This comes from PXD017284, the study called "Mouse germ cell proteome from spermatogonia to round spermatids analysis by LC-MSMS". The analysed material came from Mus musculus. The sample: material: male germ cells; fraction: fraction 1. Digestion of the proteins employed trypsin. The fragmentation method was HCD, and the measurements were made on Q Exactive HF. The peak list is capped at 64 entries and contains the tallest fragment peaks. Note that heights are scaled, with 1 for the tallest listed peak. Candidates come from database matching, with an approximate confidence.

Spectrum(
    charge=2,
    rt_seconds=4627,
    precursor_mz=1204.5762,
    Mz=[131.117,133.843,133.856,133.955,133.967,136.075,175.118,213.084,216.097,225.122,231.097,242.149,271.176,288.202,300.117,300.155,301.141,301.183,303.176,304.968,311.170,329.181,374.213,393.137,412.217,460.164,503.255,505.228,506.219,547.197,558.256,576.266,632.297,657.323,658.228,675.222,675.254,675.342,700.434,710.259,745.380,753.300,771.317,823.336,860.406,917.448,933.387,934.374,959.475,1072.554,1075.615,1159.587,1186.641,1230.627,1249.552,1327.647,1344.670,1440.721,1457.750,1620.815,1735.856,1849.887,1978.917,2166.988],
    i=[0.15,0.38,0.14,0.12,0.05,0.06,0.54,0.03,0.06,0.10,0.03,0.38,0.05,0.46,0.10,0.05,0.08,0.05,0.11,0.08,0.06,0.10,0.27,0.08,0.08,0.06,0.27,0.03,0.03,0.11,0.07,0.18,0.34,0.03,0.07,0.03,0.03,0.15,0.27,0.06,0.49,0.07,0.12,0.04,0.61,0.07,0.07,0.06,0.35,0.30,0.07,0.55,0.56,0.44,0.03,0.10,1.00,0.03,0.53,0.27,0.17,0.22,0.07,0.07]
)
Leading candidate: LQSTENDYINASLVDIEEAQR, probability 99%
Modified residues: none | Monoisotopic mass: 2407.1503 Da | Error: -5.2 ppm | Bond coverage: 19 of 20 | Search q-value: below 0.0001 | Source protein: Tyrosine-protein phosphatase non-receptor type 2 (Ptpn2, Q06180) | Organism: Mus musculus | Precursor neutral mass: 2407.138 Da
Peak identities: 175.118 y1 | 303.176 y2 | 374.213 y3 | 503.255 y4 | 632.297 y5 | 745.380 y6 | 860.406 y7 | 959.475 y8 | 1072.554 y9 | 1159.587 y10 | 1230.627 y11 | 1344.670 y12 | 1457.750 y13 | 1620.815 y14 | 1735.856 y15 | 1849.887 y16 | 1978.917 y17 | 2166.988 y19 | 242.149 b2 | 329.181 b3 | 1249.552 b11 | 1327.647 y12-NH3 | 1440.721 y13-NH3 | 225.122 b2-NH3 | 311.170 b3-H2O | 412.217 b4-H2O | 771.317 b7-NH3 | 933.387 b8-H2O | 934.374 b8-NH3 | 301.183 a3 | 213.084 internal-TE-H2O | 216.097 internal-QS | 231.097 internal-TE | 393.137 internal-NDY | 460.164 internal-TEND | 506.219 internal-NDYI | 136.075 immonium Y